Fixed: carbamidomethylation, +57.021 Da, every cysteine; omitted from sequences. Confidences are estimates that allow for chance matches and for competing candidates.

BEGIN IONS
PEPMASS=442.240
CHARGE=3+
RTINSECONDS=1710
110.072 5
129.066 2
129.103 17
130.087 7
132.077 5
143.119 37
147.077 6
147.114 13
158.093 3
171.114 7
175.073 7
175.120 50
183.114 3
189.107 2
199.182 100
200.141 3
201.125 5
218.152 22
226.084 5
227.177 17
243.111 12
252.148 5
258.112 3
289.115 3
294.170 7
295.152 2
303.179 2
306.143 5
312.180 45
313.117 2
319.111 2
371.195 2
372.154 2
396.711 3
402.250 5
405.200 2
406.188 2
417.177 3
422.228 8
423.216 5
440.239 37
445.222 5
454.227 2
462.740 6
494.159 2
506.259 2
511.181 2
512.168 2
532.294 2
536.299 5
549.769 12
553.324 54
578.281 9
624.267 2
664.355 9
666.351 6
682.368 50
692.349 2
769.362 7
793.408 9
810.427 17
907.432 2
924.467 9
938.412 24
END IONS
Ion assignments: 175.120 (y1); 312.180 (y2); 440.239 (y3); 553.324 (y4); 682.368 (y5); 810.427 (y6); 924.467 (y7); 462.740 (y7++); 506.259 (y8++); 549.769 (y9++); 227.177 (b2); 158.093 (y1-NH3); 294.170 (y2-H2O); 295.152 (y2-NH3); 422.228 (y3-H2O); 423.216 (y3-NH3); 536.299 (y4-NH3); 664.355 (y5-H2O); 793.408 (y6-NH3); 396.711 (y6-H2O++); 454.227 (y7-NH3++); 199.182 (a2); 147.077 (SS-CO internal); 175.073 (SS internal); 183.114 (LS-H2O internal); 201.125 (LS internal); 243.111 (NQ internal); 258.112 (QE internal); 289.115 (SSN internal); 371.195 (QEL internal); 372.154 (NQE internal); 417.177 (SSNQ internal); 110.072 (imm. H)
Assignment: LLSSNQELQHR [confident]
PTMs: none | Formula: C55H93N19O19 | Calculated mass: 1323.6895 Da | Precursor neutral mass: 1323.698 Da

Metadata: The biological source of the sample is Homo sapiens. Fragmentation by HCD.